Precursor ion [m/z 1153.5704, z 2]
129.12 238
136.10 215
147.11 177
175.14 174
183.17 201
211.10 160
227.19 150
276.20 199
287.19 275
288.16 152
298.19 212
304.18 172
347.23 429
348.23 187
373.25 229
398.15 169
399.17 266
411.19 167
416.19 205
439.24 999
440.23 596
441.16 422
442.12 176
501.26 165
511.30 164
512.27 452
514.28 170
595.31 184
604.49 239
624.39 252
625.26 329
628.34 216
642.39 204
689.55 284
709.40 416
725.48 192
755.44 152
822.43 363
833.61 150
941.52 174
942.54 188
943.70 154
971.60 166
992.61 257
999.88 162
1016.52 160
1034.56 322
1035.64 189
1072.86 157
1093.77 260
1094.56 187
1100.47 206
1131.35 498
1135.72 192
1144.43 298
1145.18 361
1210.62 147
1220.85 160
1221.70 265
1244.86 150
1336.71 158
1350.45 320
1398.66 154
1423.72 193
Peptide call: QGTELLIQSDNDAVINDWFK, probability 99%
PTMs: none
Share of listed intensity explained: 32%
Backbone bonds with an ion: 12 of 19
From protein: Rho GTPase-activating protein 12 (Arhgap12, Q8C0D4)
Species: Mus musculus
Observed mass: 2305.126 Da
Order taken from the database: Q1-T3, N11-D12, A13-V14, D17-F19
What each peak is: b5-NH3 512.27 | y5 709.40 | y6 822.43 | b3 287.19 | b4-NH3 399.17 | y10 1221.70 | y8 992.61 | b6-H2O 624.39 | y1-H2O 129.12 | b4 416.19 | b6 642.39 | y2-H2O 276.20 | y12 1423.72 | a9 942.54 | y4 595.31 | y1 147.11 | b4-H2O 398.15 | a5 501.26 | b5-H2O 511.30 | y11 1336.71 | b7 755.44

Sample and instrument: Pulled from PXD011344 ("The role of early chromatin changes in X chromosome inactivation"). This sample is of Mus musculus origin. Sample conditions: strain: TX1072 female embryonic stem cell line or derived clone; material: embryonic stem cell nuclear extract; extract: anti-FLAG immunoprecipitation, on-bead digest. Enzyme used for proteolysis: trypsin. Spectra were acquired by HCD fragmentation; the instrument was Orbitrap Fusion. The fragment scans are low resolution (about ±0.5 m/z).